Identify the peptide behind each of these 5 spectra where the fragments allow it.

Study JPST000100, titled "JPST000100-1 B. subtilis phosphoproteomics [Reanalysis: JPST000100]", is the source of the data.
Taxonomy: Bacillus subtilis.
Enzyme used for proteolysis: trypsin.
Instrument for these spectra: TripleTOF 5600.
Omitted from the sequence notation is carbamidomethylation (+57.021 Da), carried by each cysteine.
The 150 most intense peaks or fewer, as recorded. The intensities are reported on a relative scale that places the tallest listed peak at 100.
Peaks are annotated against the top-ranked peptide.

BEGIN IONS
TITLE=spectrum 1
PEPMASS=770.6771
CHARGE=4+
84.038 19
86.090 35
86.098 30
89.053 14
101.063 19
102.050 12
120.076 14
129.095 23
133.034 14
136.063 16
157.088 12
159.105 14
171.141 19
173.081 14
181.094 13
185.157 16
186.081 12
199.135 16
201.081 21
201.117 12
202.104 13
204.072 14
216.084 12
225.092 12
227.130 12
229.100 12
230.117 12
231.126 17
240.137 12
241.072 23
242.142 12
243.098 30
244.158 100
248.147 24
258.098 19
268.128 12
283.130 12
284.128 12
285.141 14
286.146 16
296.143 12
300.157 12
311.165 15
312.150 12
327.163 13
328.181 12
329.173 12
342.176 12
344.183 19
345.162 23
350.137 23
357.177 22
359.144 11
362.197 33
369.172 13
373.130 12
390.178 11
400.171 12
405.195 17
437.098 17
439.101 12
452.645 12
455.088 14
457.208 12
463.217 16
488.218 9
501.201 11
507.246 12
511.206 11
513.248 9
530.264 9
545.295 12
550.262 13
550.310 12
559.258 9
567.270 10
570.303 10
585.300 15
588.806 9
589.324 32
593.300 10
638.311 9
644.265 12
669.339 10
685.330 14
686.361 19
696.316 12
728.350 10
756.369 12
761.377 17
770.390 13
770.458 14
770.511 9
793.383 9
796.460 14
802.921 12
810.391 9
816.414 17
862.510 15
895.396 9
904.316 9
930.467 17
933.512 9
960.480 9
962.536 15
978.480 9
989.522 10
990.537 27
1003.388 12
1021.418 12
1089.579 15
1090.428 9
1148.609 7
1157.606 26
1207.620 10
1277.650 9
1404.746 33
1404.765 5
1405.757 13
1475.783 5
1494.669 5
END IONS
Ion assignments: nothing assigned
Peptide matches: unknown

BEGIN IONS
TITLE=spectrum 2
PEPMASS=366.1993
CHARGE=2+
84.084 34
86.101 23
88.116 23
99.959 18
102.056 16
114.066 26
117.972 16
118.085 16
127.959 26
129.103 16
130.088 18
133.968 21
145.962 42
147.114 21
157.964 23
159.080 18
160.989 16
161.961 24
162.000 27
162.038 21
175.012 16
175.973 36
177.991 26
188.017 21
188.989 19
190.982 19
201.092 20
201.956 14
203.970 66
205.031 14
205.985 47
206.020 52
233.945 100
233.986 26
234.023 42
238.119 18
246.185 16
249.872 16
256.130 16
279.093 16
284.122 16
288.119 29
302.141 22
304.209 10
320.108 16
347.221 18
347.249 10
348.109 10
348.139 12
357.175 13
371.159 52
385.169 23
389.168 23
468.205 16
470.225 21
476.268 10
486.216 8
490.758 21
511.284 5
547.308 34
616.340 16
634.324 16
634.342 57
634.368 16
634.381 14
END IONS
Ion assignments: nothing assigned
Peptide matches: no reliable match

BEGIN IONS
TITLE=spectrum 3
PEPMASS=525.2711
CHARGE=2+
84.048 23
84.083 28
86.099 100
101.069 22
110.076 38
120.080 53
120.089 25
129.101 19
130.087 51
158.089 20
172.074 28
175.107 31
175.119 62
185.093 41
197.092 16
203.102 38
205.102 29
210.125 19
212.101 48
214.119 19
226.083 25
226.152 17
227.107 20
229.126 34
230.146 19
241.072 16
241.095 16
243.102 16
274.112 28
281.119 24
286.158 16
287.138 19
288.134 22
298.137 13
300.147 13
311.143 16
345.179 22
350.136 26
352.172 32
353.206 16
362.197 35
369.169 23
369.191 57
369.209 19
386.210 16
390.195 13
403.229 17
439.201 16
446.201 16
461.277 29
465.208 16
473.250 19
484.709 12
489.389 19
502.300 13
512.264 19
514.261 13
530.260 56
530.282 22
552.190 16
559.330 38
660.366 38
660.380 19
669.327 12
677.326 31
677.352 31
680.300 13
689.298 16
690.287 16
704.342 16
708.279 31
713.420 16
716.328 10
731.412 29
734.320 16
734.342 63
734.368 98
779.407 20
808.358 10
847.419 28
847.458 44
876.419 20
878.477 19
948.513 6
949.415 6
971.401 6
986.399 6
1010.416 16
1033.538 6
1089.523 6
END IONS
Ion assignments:
175.119	y1+ +R
403.229	y3+ +VE
502.300	y4+ +V
559.330	y5+ +G
660.366	y6+ +T
731.412	y7+ +A
878.477	y8+ +F
172.074	b2+ +GN
287.138	y2-NH3+
386.210	y3-NH3+
120.080	Imm-F
Peptide matches:
* GNFATGVVER (prob. 90%)
* TTIGFGSPNR (prob. 5%)
Another sequence also explains some of the peaks.
Modified residues: none
Explained intensity: 15%

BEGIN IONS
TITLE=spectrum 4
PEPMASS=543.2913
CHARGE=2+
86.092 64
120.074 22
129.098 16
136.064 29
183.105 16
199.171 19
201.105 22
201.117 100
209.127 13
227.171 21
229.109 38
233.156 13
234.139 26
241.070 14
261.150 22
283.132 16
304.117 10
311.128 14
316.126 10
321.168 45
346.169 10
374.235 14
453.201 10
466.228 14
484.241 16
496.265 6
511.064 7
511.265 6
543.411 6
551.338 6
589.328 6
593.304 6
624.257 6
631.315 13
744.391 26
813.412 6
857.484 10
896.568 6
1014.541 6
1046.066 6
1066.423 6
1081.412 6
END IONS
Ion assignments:
484.241	y4+
631.315	y5+ +F
744.391	y6+ +L
857.484	y7+ +L
466.228	y4-H2O+
Peptide matches:
* DLLLFYSSK (prob. 85%)
Modified residues: none
Explained intensity: 11%

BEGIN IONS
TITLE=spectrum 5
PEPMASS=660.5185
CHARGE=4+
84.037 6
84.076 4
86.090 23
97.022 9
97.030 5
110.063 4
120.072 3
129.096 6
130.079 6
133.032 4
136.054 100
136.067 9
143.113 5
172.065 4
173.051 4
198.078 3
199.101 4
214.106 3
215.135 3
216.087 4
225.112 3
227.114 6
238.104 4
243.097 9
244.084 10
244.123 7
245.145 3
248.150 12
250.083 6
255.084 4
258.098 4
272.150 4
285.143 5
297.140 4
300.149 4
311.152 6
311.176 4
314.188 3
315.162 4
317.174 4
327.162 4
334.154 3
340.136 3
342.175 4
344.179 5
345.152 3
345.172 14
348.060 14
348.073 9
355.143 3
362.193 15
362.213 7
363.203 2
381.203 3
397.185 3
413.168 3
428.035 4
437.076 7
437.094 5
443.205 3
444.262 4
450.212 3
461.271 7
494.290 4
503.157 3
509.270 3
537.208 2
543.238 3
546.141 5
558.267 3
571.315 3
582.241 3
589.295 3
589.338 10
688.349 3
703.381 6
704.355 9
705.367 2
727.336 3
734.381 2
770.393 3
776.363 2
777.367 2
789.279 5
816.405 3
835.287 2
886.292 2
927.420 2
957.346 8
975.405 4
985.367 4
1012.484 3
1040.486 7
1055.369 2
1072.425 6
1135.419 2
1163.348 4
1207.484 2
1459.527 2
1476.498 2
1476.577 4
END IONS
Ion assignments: nothing assigned
Peptide matches: unknown